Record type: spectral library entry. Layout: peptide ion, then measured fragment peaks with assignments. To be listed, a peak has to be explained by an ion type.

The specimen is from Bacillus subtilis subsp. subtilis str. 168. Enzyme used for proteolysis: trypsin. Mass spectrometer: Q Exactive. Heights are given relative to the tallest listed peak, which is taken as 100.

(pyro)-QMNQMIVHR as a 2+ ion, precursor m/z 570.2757
101.072/12 (immonium Q)
104.053/15 (immonium M)
110.071/22 (immonium H)
158.093/9 (y1-NH3)
175.119/100 (y1)
243.081/23 (b2)
243.109/25 (int NQ)
312.179/78 (y2)
357.123/28 (b3)
374.149/25 (int MNQ)
411.245/81 (y3)
468.155/29 (b4-NH3)
485.184/59 (b4)
524.334/65 (y4)
655.371/40 (y5)
783.435/13 (y6)
Assignment confidence: 0.99

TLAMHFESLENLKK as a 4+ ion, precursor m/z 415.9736
102.056/15 (immonium E)
110.072/22 (immonium H)
120.081/28 (immonium F)
129.103/64 (y1-H2O)
130.086/19 (y1-NH3)
147.113/41 (y1)
187.145/100 (a2)
215.139/16 (b2)
275.208/9 (y2)
340.145/8 (int AMH)
502.336/10 (y4)
622.836/13 (y10^2+)
631.378/10 (y5)
Assignment confidence: 0.99

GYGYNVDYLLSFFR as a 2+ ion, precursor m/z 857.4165
120.081/21 (immonium F)
136.076/100 (immonium Y)
175.119/18 (y1)
186.125/8 (int NV-CO)
193.098/76 (a2)
214.118/7 (int NV)
221.093/35 (b2)
278.114/41 (b3)
322.188/6 (y2)
335.136/14 (int GYN)
469.255/9 (y3)
538.195/10 (b5-NH3)
556.289/38 (y4)
637.262/7 (b6-NH3)
669.372/33 (y5)
782.461/27 (y6)
945.521/46 (y7)
1060.548/92 (y8)
1159.617/46 (y9)
1273.657/57 (y10)
1493.735/11 (y12)
Assignment confidence: 0.99